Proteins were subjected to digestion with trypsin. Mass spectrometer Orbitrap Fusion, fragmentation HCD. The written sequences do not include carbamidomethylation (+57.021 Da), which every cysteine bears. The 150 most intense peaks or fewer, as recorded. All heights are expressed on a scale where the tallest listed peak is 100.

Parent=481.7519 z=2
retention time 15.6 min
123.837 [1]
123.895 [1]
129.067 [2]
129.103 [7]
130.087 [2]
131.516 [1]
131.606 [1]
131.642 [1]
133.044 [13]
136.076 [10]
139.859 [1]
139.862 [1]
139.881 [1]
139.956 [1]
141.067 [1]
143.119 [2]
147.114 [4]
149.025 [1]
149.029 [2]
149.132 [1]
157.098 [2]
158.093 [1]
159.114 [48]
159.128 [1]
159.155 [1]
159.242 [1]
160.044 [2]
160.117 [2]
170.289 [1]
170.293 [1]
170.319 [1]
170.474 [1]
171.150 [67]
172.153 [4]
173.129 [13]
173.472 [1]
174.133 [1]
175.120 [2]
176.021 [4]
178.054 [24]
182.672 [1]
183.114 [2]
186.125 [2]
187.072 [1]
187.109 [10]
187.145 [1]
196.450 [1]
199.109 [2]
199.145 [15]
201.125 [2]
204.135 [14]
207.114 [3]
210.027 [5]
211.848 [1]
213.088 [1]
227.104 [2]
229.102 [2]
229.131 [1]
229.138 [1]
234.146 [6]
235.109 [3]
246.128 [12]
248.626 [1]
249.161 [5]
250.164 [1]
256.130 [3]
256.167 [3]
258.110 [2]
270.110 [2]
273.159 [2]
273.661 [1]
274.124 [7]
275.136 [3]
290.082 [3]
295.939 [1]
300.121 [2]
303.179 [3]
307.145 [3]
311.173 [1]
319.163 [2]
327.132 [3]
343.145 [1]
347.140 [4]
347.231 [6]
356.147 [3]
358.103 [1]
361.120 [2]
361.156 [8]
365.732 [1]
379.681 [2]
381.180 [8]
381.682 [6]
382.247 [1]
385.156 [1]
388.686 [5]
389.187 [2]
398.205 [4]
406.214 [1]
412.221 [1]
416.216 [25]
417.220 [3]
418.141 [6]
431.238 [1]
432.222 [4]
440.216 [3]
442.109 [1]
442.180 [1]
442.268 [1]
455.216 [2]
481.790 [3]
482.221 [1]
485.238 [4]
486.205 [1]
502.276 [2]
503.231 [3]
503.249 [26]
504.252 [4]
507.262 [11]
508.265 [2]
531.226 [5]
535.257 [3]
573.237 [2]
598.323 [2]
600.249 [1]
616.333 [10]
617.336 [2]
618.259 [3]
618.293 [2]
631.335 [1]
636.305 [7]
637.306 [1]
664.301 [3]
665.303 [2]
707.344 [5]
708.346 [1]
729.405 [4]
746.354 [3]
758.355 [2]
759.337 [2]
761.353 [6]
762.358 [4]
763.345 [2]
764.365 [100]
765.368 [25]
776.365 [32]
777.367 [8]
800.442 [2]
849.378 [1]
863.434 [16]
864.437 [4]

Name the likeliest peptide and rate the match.
VVGAECLSK
Confidence in the match: firm

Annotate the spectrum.
y1 = 147.11; y2 = 234.15; y3 = 347.23; y4 = 507.26; y5 = 636.31; y6 = 707.34; y7 = 764.37; y8 = 863.43; y8++ = 432.22; b2 = 199.15; b3 = 256.17; y1-H2O = 129.10; y1-NH3 = 130.09; y5-H2O = 618.29; y7-H2O = 746.35; a2 = 171.15; internal GAE = 258.11; internal CLS-H2O = 343.15; internal AEC = 361.12; internal CLS = 361.16; internal GAEC = 418.14; Imm-C(cam) = 133.04; a2 13C = 172.15; y4 13C = 508.27; y5 13C = 637.31; y6 13C = 708.35; y7 13C = 765.37; y8 13C = 864.44

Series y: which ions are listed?
y1, y2, y3, y4, y5, y6, y7 and y8.